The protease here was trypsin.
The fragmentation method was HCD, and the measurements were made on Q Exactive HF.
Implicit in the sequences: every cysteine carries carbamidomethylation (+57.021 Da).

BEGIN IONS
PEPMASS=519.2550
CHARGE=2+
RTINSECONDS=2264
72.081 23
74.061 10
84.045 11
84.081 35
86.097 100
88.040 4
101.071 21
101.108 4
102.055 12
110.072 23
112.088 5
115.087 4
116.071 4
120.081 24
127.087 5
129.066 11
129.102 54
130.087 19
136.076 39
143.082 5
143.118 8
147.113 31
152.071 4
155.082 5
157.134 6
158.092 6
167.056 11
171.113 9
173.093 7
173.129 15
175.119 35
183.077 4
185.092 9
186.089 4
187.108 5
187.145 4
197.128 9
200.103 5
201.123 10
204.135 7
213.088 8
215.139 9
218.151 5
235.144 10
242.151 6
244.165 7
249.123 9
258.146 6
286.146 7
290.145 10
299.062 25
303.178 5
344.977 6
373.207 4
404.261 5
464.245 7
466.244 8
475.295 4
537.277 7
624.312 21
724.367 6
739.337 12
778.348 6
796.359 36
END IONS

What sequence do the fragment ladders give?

Converting the precursor at m/z 519.2550 (2+) to neutral mass gives 1036.495 Da.

Starting from water plus a proton (19.018), the y series reads from the C-terminus:
y1 175.119: +156.101 = R
y ion 303.178: +128.059 = a gap that could be Q, or A + G
y ion 466.244: +163.066 = Y
y ion 537.277: +71.033 = A
y ion 624.312: +87.035 = S
y ion 739.337: +115.025 = D
y ion 796.359: +57.022 = G
Beyond the last y ion, up to the whole peptide (MH+): 241.14 = a gap that could be L/I + Q

From a start of one proton (1.007), the b ions read from the N-terminal end:
b ion 129.066: +128.059 = a gap that could be Q, or A + G
b ion 242.151: +113.085 = L/I

Sequence with mass gaps: [gap 128.059]LGDSAY[gap 128.059]R. Mass does not tell L from I, so L stands for either.

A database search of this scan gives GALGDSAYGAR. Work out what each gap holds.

GA weighs 128.059, for the gap of 128.059.
GA weighs 128.059, for the gap of 128.059.
Whole peptide: calculated 1036.494 Da, measured 1036.495.

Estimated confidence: firm, 99%
Assigned peaks:
imm(L/I)	86.097
imm(Y)	136.076
y8	796.359
y1	175.119
y6	624.312
a2	101.071
y7	739.337
b2	129.066
y4	466.244
y5	537.277
y1-NH3	158.092
y8-H2O	778.348
b3	242.151
y3	303.178
imm(R-NH3)	112.088
imm(D)	88.040